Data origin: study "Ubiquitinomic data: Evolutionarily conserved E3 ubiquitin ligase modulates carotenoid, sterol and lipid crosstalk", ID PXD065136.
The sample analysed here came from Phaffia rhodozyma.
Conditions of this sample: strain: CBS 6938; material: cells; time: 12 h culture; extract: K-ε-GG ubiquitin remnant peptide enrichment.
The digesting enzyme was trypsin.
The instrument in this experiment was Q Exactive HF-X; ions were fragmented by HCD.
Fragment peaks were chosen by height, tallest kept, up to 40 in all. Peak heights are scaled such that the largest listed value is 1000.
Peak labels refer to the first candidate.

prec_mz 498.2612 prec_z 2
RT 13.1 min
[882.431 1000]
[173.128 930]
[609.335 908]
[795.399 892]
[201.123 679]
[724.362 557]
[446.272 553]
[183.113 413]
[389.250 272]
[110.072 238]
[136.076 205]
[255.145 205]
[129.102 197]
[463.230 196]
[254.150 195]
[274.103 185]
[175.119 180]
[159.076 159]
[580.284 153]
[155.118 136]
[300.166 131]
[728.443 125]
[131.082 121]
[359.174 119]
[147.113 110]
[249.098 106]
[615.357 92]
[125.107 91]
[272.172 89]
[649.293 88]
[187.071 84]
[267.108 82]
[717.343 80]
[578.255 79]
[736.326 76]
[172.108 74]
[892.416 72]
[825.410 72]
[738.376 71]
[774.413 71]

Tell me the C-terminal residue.
The residue is lysine (K).

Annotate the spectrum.
ion	m/z
y1-H2O	129.102
internal SA-CO	131.082
immonium Y	136.076
y1	147.113
internal SA	159.076
a2	173.128
b2-H2O	183.113
internal AD	187.071
b2	201.123
b3-H2O	254.150
internal GK(+114.04)-CO	272.172
internal SAD	274.103
internal GK(+114.04)	300.166
y2	389.250
y3	446.272
internal YGK(+114.04)	463.230
internal DYGK(+114.04)	578.255
y4	609.335
y5	724.362
y6	795.399
y7	882.431

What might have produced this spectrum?
* LSADYGK(+114.04)K	0.95